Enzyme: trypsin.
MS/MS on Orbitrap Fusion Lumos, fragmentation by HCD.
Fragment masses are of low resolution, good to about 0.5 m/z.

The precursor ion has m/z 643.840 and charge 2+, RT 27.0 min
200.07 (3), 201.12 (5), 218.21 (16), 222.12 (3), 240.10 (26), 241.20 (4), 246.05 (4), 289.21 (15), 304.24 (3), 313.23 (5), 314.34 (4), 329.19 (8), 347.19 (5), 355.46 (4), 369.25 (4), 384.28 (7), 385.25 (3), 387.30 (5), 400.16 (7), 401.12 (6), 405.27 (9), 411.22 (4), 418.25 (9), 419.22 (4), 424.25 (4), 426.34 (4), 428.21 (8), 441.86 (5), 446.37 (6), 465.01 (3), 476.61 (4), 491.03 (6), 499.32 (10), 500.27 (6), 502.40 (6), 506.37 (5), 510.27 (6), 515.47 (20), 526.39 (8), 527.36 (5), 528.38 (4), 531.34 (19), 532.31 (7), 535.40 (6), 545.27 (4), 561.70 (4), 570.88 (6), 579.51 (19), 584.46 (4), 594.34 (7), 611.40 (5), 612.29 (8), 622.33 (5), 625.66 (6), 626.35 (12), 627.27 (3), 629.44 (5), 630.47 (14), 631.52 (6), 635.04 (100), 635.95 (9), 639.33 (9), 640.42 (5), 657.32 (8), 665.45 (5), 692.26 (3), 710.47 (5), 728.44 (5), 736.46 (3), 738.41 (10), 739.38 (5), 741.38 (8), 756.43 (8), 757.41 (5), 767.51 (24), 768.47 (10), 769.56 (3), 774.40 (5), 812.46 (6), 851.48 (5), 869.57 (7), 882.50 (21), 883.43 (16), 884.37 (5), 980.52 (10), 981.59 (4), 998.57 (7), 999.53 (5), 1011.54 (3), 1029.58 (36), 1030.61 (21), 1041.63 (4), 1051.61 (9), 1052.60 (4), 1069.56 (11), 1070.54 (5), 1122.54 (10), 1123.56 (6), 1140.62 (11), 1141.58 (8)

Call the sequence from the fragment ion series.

From precursor m/z 643.840 and charge 2+, the neutral mass comes to 1285.665 Da.

Here is the y series, read from the C-terminus and starting from water plus a proton (19.018):
y2 218.21: +199.19 = a mass that would fit A + K/Q
y3 289.21: +71.00 = A
y4 418.25: +129.04 = E
y5 531.34: +113.09 = L/I
y6 630.47: +99.13 = V
y7 767.51: +137.04 = H
y8 882.50: +114.99 = D
y9 1029.58: +147.08 = F
What remains between the final y ion and the whole peptide (MH+)? 257.09 = a mass that would fit A + W, or C(+57.02) + P, or E + K/Q, or R + T

Starting from a proton (1.007), the b series reads from the N-terminus:
b(n) 405.27: +404.26 = an unread stretch
b(n) 657.32: +252.05 = a mass that would fit D + H
b(n) 756.43: +99.11 = V
b(n) 869.57: +113.14 = L/I
b(n) 998.57: +129.00 = E
b(n) 1069.56: +70.99 = A
b(n) 1140.62: +71.06 = A
From the final b ion to the full peptide (MH+, water subtracted): 128.04 = K/Q

Sequence with mass gaps: (257.09 Da)FDHVLEAA(K/Q). Read L as L or I.

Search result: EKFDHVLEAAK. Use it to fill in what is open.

Gap 257.09 -> EK (257.138)
The whole peptide comes to 1285.667 Da, against 1285.665 measured.

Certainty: 99%
Peaks accounted for:
218.21 y2
289.21 y3
418.25 y4
531.34 y5
630.47 y6
767.51 y7
882.50 y8
1029.58 y9
515.47 y9^2
579.51 y10^2
405.27 b3
657.32 b5
329.19 b5^2
756.43 b6
869.57 b7
998.57 b8
1069.56 b9
1140.62 b10
201.12 y2-NH3
1011.54 y9-H2O
240.10 b2-H2O
387.30 b3-H2O
639.33 b5-H2O
738.41 b6-H2O
851.48 b7-H2O
980.52 b8-H2O
1051.61 b9-H2O
1122.54 b10-H2O
728.44 a6
635.04 p-H2O^2
532.31 y5 iso1
631.52 y6 iso1
768.47 y7 iso1
999.53 b8 iso1
1030.61 y9 iso1
1070.54 b9 iso1
1141.58 b10 iso1